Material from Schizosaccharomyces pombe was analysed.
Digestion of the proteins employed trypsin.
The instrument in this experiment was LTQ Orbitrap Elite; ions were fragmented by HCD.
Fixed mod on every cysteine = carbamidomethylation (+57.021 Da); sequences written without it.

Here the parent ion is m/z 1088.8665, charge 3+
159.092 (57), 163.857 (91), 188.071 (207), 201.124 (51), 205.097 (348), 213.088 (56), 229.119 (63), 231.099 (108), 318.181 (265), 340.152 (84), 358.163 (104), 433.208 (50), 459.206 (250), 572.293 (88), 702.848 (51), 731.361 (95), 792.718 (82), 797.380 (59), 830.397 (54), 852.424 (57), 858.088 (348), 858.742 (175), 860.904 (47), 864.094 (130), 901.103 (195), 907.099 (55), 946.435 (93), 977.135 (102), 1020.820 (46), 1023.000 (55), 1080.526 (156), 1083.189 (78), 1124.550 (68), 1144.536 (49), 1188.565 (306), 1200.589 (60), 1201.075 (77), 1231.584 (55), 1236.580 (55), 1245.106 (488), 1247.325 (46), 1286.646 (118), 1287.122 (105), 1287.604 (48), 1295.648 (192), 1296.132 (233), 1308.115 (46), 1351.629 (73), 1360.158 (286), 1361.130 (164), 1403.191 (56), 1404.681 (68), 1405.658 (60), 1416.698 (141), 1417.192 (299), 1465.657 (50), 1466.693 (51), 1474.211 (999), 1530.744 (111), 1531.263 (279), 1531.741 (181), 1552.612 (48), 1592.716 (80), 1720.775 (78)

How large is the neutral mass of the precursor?
It comes to 3263.578 Da, via (m/z − 1.00728) × 3.

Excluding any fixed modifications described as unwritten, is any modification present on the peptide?
No modifications to list.

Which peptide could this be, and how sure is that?
DAFDVNQRPTFLGMGAKPVDSELTELDIW
Confidence: 99%

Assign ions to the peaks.
m/z 159.092: immonium W
m/z 201.124: internal-LD-CO
m/z 205.097: y1
m/z 213.088: internal-TE-H2O
m/z 229.119: internal-LD
m/z 231.099: internal-TE
m/z 318.181: y2
m/z 340.152: internal-ELD-H2O
m/z 358.163: internal-ELD
m/z 433.208: y3
m/z 459.206: internal-TELD
m/z 702.848: b12^2
m/z 731.361: b13^2
m/z 860.904: b16^2
m/z 946.435: b8
m/z 1023.000: b19^2
m/z 1080.526: b20^2
m/z 1083.189: precursor-NH3^3
m/z 1144.536: b10
m/z 1188.565: b22^2
m/z 1236.580: b23-NH3^2
m/z 1245.106: b23^2
m/z 1286.646: b24-H2O^2
m/z 1287.122: b24-NH3^2
m/z 1295.648: b24^2
m/z 1351.629: b25-NH3^2
m/z 1360.158: b25^2
m/z 1404.681: b12
m/z 1416.698: y12
m/z 1474.211: b27^2
m/z 1530.744: b28^2
m/z 1531.263: y27-NH3^2

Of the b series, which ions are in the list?
b8, b10, b12, b13, b16, b19, b20, b22, b23, b24, b25, b27 and b28.